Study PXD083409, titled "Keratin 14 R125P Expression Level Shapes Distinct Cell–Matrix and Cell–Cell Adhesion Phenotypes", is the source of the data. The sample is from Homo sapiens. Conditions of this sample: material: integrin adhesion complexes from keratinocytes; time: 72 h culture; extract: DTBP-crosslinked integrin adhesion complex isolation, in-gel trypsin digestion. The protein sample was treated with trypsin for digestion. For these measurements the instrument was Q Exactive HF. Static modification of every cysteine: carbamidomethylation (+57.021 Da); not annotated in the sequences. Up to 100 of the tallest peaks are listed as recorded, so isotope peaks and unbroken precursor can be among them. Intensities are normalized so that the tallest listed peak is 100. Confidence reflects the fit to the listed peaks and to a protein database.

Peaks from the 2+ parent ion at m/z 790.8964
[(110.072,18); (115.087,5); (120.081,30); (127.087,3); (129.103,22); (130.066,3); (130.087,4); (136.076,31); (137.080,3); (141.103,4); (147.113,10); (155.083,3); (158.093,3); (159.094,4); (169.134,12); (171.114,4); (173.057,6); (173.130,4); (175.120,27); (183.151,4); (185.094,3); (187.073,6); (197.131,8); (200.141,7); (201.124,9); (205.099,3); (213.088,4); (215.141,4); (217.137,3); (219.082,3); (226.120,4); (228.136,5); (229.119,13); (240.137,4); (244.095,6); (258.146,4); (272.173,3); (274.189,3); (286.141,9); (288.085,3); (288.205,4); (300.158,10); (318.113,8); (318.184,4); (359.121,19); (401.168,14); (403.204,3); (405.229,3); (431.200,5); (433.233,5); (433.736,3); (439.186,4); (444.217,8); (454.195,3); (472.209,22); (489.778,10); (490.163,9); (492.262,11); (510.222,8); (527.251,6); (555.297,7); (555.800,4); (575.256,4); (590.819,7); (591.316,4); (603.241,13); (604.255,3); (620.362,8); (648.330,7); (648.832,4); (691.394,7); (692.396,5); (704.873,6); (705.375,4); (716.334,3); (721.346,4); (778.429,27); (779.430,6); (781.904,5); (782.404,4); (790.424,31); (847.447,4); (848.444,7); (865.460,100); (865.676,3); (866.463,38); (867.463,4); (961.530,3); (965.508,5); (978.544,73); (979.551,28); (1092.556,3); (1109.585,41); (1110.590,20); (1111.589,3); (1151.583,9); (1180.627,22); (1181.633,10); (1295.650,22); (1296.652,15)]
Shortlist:
#1 GDIDAMISSAKSMVR, probability 0.99
Calculated mass: 1579.7698 Da
Precursor mass error: +5.3 ppm
Intensity explained: 67%
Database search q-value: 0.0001
Measured neutral mass: 1579.778 Da
Residues whose order the peaks leave open: G1-D2
What each peak is: y1 +R 175.12, y2 +V 274.19, y3 +M 405.23, y4 +S 492.26, y5 +K 620.36, y6 +A 691.39, y7 +S 778.43, y8 +S 865.46, y8++ 433.23, y9 +I 978.54, y9++ 489.78, y10 +M 1109.59, y10++ 555.30, y11 +A 1180.63, y11++ 590.82, y12 +D 1295.65, y12++ 648.33, y13++ +I 704.87, b2 +GD 173.06, b3 +I 286.14, b4 +D 401.17, b5 +A 472.21, b6 +M 603.24, b7 +I 716.33, y1-NH3 158.09, y8-H2O 847.45, y10-NH3 1092.56, b5-H2O 454.20, a3 258.15, a6 575.26, internal IS-CO 173.13, internal DA 187.07, internal AK 200.14, internal IS 201.12, internal SM 219.08, internal DI 229.12, internal IDA 300.16, internal DAM 318.11, internal AMIS 403.20, internal IDAM 431.20, y8++ M+1 433.74, y10++ M+1 555.80, y11++ M+1 591.32, y12++ M+1 648.83, y6 M+1 692.40, y13++ M+1 705.38, y7 M+1 779.43, y8 M+1 866.46, y8 M+2 867.46, y9 M+1 979.55, y10 M+1 1110.59, y10 M+2 1111.59, y11 M+1 1181.63, y12 M+1 1296.65